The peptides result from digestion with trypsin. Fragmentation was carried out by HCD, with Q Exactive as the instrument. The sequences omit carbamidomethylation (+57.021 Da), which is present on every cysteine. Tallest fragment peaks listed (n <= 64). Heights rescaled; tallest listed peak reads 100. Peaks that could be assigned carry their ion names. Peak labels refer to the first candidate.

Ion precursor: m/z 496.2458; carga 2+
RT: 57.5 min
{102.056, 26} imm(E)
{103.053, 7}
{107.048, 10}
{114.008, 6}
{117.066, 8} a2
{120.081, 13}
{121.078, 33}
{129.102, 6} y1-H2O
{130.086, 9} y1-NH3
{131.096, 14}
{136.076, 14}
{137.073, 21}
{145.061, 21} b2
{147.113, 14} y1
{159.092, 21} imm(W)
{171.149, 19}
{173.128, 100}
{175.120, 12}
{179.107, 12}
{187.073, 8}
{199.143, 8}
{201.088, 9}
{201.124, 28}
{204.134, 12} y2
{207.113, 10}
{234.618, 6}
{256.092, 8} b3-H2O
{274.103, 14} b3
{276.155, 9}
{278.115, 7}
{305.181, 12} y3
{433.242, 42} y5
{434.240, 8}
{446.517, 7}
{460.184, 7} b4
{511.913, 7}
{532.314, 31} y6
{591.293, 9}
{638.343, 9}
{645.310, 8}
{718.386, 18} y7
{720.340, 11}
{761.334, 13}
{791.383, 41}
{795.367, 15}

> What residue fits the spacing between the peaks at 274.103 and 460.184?
The observed gap, 186.081, agrees with the residue mass of tryptophan (W), 186.079.

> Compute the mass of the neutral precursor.
In daltons, 990.477, from (m/z − 1.00728) × 2.

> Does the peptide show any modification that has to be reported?
No modifications to list.

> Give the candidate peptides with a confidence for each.
1. SGEWVGATGK, probability 99%

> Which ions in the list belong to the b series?
b2, b3 and b4.

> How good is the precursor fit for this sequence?
Calculation gives m/z 496.2458, hence an error of 0.0 ppm.